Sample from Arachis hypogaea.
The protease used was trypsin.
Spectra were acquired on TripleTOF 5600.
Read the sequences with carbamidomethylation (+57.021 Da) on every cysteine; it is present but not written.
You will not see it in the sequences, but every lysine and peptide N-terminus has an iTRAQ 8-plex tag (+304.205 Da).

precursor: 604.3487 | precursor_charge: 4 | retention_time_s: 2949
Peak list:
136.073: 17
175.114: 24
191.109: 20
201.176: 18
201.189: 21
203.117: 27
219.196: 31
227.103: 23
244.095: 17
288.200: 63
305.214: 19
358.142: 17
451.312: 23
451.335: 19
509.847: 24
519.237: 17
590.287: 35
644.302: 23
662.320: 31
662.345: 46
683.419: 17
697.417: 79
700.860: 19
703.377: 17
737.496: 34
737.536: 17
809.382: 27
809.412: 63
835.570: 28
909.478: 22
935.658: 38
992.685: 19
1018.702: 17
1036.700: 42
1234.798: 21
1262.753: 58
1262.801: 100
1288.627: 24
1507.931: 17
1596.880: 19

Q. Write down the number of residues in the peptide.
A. Peptide length = 15 residues.

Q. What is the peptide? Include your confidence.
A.
  KVVTPEMLVFMQDLR | 99%

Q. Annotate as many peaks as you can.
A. 288.200: y2, 662.320: y5, 809.412: y6, 935.658: b3, 1036.700: b4, 1262.801: b6, 697.417: b7(2+), 1018.702: b4-H2O, 509.847: b4-H2O(2+), 1234.798: a6, 358.142: internal PEM, 305.214: whole tag